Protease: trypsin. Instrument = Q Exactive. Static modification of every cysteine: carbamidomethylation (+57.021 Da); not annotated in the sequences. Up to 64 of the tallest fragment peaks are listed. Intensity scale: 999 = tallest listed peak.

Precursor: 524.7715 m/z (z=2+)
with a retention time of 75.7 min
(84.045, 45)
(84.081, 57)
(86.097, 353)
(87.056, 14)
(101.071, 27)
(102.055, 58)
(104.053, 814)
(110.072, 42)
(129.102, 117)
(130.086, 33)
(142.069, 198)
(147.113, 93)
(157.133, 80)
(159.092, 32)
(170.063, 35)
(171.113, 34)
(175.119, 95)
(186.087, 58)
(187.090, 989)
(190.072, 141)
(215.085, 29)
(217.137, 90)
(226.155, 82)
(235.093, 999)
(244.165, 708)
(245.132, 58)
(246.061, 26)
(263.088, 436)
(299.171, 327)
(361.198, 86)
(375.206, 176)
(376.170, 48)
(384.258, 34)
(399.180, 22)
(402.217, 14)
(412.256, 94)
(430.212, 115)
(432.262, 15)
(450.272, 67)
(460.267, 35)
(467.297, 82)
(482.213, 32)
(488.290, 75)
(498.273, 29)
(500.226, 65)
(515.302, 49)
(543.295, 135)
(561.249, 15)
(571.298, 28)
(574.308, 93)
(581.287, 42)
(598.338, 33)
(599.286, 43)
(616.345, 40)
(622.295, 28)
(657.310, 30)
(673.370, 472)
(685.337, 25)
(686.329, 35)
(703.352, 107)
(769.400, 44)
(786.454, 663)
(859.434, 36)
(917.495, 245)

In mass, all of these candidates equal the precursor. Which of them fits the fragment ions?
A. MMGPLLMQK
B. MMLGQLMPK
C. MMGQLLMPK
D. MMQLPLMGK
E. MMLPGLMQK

Option B, MMLGQLMPK.

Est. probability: 0.99
Assignments: immonium Q-NH3 at 84.05; immonium K-NH3 at 84.08; immonium L/I at 86.10; immonium Q at 101.07; immonium M at 104.05; y1-H2O at 129.10; y1-NH3 at 130.09; y1 at 147.11; internal-LG at 171.11; internal-GQ at 186.09; internal-ML-CO at 217.14; y2-H2O at 226.16; a2 at 235.09; y2 at 244.17; internal-ML at 245.13; b2 at 263.09; internal-LGQ at 299.17; y3 at 375.21; b3 at 376.17; internal-LGQL at 412.26; internal-MLGQ at 430.21; y4 at 488.29; b5 at 561.25; y5 at 616.35; b6-NH3 at 657.31; y6 at 673.37; y7 at 786.45; y8 at 917.50